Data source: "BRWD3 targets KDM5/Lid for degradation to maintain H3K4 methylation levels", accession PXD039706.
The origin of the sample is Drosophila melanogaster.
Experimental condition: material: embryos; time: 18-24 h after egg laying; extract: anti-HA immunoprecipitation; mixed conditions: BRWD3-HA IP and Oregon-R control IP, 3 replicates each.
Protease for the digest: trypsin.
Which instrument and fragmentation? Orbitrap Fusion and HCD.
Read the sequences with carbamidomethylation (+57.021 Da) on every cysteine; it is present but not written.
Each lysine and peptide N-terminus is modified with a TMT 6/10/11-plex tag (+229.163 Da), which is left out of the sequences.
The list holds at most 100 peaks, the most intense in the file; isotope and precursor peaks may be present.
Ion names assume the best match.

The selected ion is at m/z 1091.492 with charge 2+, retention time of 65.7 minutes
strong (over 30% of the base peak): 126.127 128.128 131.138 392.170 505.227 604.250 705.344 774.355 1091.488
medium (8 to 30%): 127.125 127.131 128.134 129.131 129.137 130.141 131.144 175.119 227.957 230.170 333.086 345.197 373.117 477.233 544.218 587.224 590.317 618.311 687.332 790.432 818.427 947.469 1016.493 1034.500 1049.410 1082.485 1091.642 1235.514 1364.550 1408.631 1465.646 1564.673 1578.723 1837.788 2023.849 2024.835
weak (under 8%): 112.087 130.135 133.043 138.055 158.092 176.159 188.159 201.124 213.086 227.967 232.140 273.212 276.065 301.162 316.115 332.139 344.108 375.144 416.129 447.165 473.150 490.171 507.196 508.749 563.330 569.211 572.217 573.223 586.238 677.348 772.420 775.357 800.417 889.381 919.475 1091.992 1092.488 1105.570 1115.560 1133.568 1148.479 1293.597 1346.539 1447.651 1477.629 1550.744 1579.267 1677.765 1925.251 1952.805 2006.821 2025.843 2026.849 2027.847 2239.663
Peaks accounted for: 175.119 = y1 +R; 232.140 = y2 +G; 392.170 = y3 +C; 507.196 = y4 +D; 604.250 = y5 +P; 774.355 = y7 +GI; 889.381 = y8 +D; 1049.410 = y9 +C; 1148.479 = y10 +V; 1235.514 = y11 +S; 1364.550 = y12 +E; 1477.629 = y13 +I; 1564.673 = y14 +S; 1677.765 = y15 +I; 1837.788 = y16 +C; 345.197 = b1 +D; 505.227 = b2 +C; 618.311 = b3 +I; 705.344 = b4 +S; 818.427 = b5 +I; 947.469 = b6 +E; 1034.500 = b7 +S; 1133.568 = b8 +V; 1293.597 = b9 +C; 1408.631 = b10 +D; 1465.646 = b11 +G; 1578.723 = b12 +I; 158.092 = y1-NH3; 375.144 = y3-NH3; 490.171 = y4-NH3; 586.238 = y5-H2O; 587.224 = y5-NH3; 1346.539 = y12-H2O; 687.332 = b4-H2O; 800.417 = b5-H2O; 1016.493 = b7-H2O; 1115.560 = b8-H2O; 477.233 = a2; 590.317 = a3; 677.348 = a4; 790.432 = a5; 919.475 = a6; 1105.570 = a8; 1550.744 = a12; 1082.485 = prec-H2O++; 1091.488 = prec++; 201.124 = int. IS; 213.086 = int. PD; 276.065 = int. CD; 333.086 = int. CDG; 373.117 = int. PDC; 112.087 = R-NH3 immonium; 133.043 = C(cam) immonium; 230.170 = cleaved tag; 126.127 = tag reporter; 127.125 = tag reporter; 127.131 = tag reporter; 128.128 = tag reporter; 128.134 = tag reporter; 129.131 = tag reporter; 129.137 = tag reporter; 130.135 = tag reporter; 130.141 = tag reporter; 131.138 = tag reporter; 131.144 = tag reporter; 775.357 = y7 M+1; 1091.992 = prec++ M+1; 1092.488 = prec++ M+2
Match: DCISIESVCDGIPDCGR - near certain, 99%
PTMs: only the fixed ones
Formula: C84[13C]4H145N24[15N]O33S3
Matched intensity: 87%
Bonds covered: 16 of 16
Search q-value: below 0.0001
Protein: Terribly reduced optic lobes, isoform BD (trol, A0ACD4DAU3)
Protein positions: 825-841
Precursor neutral mass: 2180.969 Da